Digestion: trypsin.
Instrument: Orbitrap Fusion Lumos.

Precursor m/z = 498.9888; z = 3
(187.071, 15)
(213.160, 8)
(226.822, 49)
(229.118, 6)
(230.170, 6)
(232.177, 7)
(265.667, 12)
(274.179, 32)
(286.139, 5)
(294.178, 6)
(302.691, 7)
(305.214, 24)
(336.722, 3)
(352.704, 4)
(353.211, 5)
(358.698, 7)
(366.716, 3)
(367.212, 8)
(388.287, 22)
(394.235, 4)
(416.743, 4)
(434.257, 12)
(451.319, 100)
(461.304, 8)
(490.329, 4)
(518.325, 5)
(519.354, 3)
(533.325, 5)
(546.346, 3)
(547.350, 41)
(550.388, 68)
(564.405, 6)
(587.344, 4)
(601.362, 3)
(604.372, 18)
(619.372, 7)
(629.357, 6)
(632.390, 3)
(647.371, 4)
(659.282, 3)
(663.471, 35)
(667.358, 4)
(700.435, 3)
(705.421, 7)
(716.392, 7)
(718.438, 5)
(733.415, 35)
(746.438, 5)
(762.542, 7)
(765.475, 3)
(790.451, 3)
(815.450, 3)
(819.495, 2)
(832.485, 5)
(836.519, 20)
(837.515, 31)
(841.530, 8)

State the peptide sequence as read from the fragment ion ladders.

Since the precursor at m/z 498.9888 has charge 3+, its neutral mass is 1493.945 Da.

y-ion series, C-terminus onward, starting at 19.018 (water plus a proton):
y1 451.319: +432.301 = K(+304.21)
y2 550.388: +99.069 = V
y3 663.471: +113.083 = L/I
y4 762.542: +99.071 = V
What is left from the last y ion to MH+: 732.41 = an unassigned stretch

From the N-terminus, the b series, with one proton (1.007) as its origin:
b2 547.350: +546.343 = tentatively K(+304.21) + N, order unknown
b3 604.372: +57.022 = G
b4 733.415: +129.043 = E
b5 832.485: +99.070 = V
The gap from the last b ion to the whole peptide (MH+, less water) is 644.46, which corresponds to an unassigned stretch

The steps fix <546.343>GEVLVK[+304.2071], where a mass stands for residues that they leave open. L = Leu or Ile.

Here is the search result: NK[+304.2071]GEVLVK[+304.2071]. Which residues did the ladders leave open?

- NK[+304.2071]: calculated 546.345, observed 546.343
Total: 1493.943 Da calculated, 1493.945 Da from the precursor.

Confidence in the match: high, 99%
Fragment annotation: 451.319 = y1; 550.388 = y2; 547.350 = b2; 663.471 = y3; 733.415 = b4; 274.179 = b2(2+); 305.214 = intact tag; 604.372 = b3; 187.071 = int. GE; 265.667 = b2-17(2+); 367.212 = b4(2+); 213.160 = int. VL; 619.372 = int. K[+304.2071]GE; 705.421 = a4; 716.392 = b4-17; 762.542 = y4; 302.691 = b3(2+); 358.698 = b4-17(2+); 294.178 = b3-17(2+); 229.118 = int. EV; 718.438 = int. K[+304.2071]GEV; 832.485 = b5; 286.139 = int. GEV; 490.329 = int. K[+304.2071]G; 416.743 = b5(2+); 587.344 = b3-17; 601.362 = int. K[+304.2071]GE-18; 519.354 = a2; 815.450 = b5-17